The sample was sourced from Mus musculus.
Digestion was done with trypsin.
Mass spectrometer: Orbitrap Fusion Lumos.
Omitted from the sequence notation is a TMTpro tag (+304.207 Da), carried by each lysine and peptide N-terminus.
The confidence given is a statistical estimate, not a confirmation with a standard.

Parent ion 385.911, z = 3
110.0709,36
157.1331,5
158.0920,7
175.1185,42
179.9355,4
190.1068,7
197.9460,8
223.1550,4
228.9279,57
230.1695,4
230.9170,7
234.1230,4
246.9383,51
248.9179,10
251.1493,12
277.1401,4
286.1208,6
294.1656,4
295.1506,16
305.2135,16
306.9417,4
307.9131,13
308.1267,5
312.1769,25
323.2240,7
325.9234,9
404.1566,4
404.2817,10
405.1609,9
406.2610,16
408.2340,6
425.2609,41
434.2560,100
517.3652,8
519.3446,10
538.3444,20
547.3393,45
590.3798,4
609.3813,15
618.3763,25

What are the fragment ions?
* 175.12 = y1 +R
* 312.18 = y2 +H
* 425.26 = y3 +L
* 538.34 = y4 +I
* 609.38 = y5 +A
* 434.26 = b1 +E
* 547.34 = b2 +I
* 618.38 = b3 +A
* 158.09 = y1-NH3
* 294.17 = y2-H2O
* 295.15 = y2-NH3
* 408.23 = y3-NH3
* 406.26 = a1
* 519.34 = a2
* 590.38 = a3
* 223.16 = internal LH-CO
* 251.15 = internal LH
* 110.07 = immonium H
* 305.21 = intact tag

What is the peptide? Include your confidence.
{"EIAILHR": "very high, 99%"}

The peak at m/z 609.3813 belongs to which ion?
m/z 609.3813 represents y5, namely the last 5 residues (AILHR), charge 1+.

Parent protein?
Coiled-coil domain-containing protein 93 (Ccdc93, Q7TQK5), residues 475 to 481.

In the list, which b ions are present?
b1, b2 and b3.

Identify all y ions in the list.
y1, y2, y3, y4 and y5.